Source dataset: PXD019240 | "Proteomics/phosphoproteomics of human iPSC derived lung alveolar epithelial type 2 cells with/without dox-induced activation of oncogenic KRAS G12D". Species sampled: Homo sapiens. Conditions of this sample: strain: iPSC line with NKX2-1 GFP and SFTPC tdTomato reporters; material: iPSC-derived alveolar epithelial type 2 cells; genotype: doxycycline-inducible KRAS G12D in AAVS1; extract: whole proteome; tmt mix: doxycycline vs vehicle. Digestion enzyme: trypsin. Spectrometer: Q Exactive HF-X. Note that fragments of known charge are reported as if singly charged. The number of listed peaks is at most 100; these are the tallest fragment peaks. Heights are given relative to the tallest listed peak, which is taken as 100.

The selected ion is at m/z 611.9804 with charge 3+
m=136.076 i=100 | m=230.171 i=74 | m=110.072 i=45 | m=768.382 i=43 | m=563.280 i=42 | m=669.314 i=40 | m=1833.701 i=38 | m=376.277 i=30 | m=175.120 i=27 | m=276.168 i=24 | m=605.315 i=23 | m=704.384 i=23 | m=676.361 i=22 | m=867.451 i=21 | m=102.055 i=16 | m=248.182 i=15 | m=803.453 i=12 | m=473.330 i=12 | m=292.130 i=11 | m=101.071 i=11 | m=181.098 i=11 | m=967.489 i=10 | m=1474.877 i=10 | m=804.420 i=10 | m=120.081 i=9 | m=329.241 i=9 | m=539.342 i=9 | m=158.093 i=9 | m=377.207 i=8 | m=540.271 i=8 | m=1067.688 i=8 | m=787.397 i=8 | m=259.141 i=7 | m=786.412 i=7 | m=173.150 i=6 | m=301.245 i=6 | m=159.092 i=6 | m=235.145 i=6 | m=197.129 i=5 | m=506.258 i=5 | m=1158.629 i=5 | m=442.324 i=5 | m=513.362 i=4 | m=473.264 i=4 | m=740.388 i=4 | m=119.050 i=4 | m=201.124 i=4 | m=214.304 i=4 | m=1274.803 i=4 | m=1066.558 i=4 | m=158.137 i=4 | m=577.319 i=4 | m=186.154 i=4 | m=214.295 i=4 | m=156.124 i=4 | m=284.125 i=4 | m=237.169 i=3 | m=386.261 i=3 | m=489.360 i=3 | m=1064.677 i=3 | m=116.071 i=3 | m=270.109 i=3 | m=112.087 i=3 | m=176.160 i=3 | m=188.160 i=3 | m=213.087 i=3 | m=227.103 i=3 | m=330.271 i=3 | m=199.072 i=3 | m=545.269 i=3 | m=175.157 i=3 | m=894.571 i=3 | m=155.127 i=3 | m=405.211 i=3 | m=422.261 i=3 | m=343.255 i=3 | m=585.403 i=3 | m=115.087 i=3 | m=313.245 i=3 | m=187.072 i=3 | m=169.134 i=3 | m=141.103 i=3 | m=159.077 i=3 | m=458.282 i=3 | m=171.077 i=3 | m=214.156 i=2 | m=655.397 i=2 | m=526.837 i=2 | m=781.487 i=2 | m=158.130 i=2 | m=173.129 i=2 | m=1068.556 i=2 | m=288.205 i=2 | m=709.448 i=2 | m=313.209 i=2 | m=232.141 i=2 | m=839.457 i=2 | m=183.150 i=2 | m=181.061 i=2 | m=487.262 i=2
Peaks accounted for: y1 +R (175.12), y2 +T (276.17), y3 +E (405.21), y4 +T (506.26), y5 +G (563.28), y6 +I (676.36), y7 +Q (804.42), y8 +Y (967.49), y9 +V (1066.56), b1 +(tmt)-M(ox) (377.21), b2 +Y (540.27), b3 +E (669.31), b4 +V (768.38), b5 +V (867.45), y1-NH3 (158.09), y2-NH3 (259.14), y5-H2O (545.27), y7-H2O (786.41), y7-NH3 (787.40), b3-CH4SO (605.32), b4-CH4SO (704.38), b5-CH4SO (803.45), a4 (740.39), a5 (839.46), int GT (159.08), int YQ (292.13), imm(Q) (101.07), imm(E) (102.06), imm(R-NH3) (112.09), imm(Y) (136.08), whole tag (230.17)
ID: (tmt)-M(ox)YEVVYQIGTETR (high)
Formula: C78[13C]4H129N18[15N]O26S; Error: +0.7 ppm; Intensity explained: 60%; Backbone bonds with an ion: 12 of 12